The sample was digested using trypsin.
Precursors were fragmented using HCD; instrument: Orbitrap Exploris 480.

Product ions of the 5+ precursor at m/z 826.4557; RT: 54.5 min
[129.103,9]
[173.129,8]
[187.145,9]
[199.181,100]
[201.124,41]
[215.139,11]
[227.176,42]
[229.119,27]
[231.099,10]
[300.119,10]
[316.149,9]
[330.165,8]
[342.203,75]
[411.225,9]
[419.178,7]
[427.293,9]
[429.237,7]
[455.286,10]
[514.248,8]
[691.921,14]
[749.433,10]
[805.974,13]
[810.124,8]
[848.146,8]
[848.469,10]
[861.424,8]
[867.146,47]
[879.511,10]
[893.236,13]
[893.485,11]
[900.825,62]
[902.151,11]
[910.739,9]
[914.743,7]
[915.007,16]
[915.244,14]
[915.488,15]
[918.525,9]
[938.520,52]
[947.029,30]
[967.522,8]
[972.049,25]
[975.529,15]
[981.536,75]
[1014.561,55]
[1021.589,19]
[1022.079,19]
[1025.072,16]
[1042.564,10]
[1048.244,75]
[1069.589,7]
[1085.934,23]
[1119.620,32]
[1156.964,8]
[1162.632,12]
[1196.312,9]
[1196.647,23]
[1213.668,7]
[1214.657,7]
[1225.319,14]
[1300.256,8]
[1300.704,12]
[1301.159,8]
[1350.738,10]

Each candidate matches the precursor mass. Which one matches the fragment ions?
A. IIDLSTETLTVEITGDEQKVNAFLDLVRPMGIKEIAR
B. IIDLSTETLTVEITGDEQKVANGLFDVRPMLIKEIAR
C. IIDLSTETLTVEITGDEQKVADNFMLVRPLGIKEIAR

A. Tally of matched b and y ions: 21 for A, 19 for B and 18 for C.

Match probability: 99%
Peak annotations:
- y12²⁺, 691.921
- y13²⁺, 749.433
- y14²⁺, 805.974
- y15²⁺, 879.511
- y17²⁺, 972.049
- y18²⁺, 1021.589
- y22³⁺, 848.146
- y23³⁺, 867.146
- y24²⁺, 1350.738
- y24³⁺, 900.825
- y25³⁺, 938.520
- y26³⁺, 981.536
- y28³⁺, 1048.244
- y29³⁺, 1085.934
- y30³⁺, 1119.620
- y31³⁺, 1162.632
- y32³⁺, 1196.312
- y33³⁺, 1225.319
- b2, 227.176
- b3, 342.203
- b4, 455.286
- b10-H2O, 1069.589
- a2, 199.181
- a4, 427.293
- internal LS-CO, 173.129
- internal TL-CO, 187.145
- internal LS, 201.124
- internal TL, 215.139
- internal ID, 229.119
- internal TE, 231.099
- internal DLS, 316.149
- internal TVE, 330.165
- internal STET, 419.178
- internal IDLS, 429.237
- y32³⁺ iso1, 1196.647